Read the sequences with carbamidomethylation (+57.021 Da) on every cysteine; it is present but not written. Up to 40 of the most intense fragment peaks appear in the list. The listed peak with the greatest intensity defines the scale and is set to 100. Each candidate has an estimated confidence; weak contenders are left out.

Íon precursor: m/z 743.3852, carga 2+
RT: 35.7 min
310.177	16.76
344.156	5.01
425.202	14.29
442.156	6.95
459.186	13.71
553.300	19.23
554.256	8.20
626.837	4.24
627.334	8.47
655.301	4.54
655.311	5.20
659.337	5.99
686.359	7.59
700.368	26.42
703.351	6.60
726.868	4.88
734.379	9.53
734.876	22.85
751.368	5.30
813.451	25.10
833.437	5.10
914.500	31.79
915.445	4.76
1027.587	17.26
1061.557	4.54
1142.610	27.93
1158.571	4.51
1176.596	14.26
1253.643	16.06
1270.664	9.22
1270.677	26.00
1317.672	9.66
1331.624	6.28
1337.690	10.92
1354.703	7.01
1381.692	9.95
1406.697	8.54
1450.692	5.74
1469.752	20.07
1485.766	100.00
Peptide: NTQDLTLFKDYK
Certainty: 99%
Modifications: none | Monoisotopic mass: 1484.7511 Da | Explained intensity: 77% | Order not fixed by the main ion series: Y11-K12
What each peak is:
310.177	16.76 <y2>
344.156	5.01 <b3>
425.202	14.29 <y3>
442.156	6.95 <b4-NH3>
459.186	13.71 <b4>
553.300	19.23 <y4>
554.256	8.20 <b5-H2O>
626.837	4.24 <y10-H2O^2>
627.334	8.47 <y10-NH3^2>
655.301	4.54 <b6-H2O>
655.311	5.20 <none>
659.337	5.99 <none>
686.359	7.59 <y11^2>
700.368	26.42 <y5>
703.351	6.60 <none>
726.868	4.88 <none>
734.379	9.53 <prec-H2O^2>
734.876	22.85 <prec-NH3^2>
751.368	5.30 <none>
813.451	25.10 <y6>
833.437	5.10 <none>
914.500	31.79 <y7>
915.445	4.76 <b8-H2O>
1027.587	17.26 <y8>
1061.557	4.54 <b9>
1142.610	27.93 <y9>
1158.571	4.51 <b10-H2O>
1176.596	14.26 <b10>
1253.643	16.06 <y10-NH3>
1270.664	9.22 <y10>
1270.677	26.00 <none>
1317.672	9.66 <none>
1331.624	6.28 <none>
1337.690	10.92 <none>
1354.703	7.01 <y11-NH3>
1381.692	9.95 <none>
1406.697	8.54 <none>
1450.692	5.74 <none>
1469.752	20.07 <none>
1485.766	100.00 <prec>

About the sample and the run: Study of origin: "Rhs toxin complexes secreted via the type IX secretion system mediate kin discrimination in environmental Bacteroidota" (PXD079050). The sample derives from Chryseobacterium nematophagum. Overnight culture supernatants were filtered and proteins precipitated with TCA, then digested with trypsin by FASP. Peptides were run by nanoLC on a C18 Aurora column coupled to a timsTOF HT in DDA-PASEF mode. Conditions of this sample: material: culture supernatant (secreted proteins); genotype: wild type; time: overnight culture; extract: TCA precipitation. The proteins underwent trypsin digestion. Instrument of acquisition: timsTOF HT.